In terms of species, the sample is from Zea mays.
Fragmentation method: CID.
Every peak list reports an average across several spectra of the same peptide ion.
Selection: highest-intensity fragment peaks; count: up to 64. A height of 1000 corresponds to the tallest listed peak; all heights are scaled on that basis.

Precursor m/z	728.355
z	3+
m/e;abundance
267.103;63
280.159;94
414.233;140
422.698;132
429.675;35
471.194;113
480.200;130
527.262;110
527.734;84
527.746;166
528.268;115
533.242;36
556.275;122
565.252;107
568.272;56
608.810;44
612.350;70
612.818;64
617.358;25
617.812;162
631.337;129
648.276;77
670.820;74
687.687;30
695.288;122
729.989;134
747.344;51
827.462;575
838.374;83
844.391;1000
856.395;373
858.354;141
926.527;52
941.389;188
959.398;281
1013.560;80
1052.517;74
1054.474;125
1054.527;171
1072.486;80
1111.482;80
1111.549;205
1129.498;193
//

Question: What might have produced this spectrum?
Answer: EHAEVEYTIGPIPVDDDVGK
Posterior probability: 99%

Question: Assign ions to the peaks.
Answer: 533.24 [y_5] | 648.28 [y_6] | 747.34 [y_7] | 844.39 [y_8] | 422.70 [y_8 2+] | 1054.53 [y_10] | 1111.55 [y_11] | 556.28 [y_11 2+] | 612.82 [y_12 2+] | 267.10 [b_2] | 695.29 [b_6] | 858.35 [b_7] | 429.68 [b_7 2+] | 959.40 [b_8] | 480.20 [b_8 2+] | 1072.49 [b_9] | 1129.50 [b_10] | 565.25 [b_10 2+] | 941.39 [b_8-H2O] | 471.19 [b_8-H2O 2+] | 1054.47 [b_9-H2O] | 527.75 [b_9-H2O 2+] | 1111.48 [b_10-H2O]

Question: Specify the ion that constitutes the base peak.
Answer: The ion observed at m/z 844.391 is y_8. It represents the last 8 residues (PVDDDVGK), charge 1+.

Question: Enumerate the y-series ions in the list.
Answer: y5, y6, y7, y8, y10, y11 and y12.

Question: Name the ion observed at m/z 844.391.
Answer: mz=844.391; ion=y_8; description=the last 8 residues (PVDDDVGK), charge 1+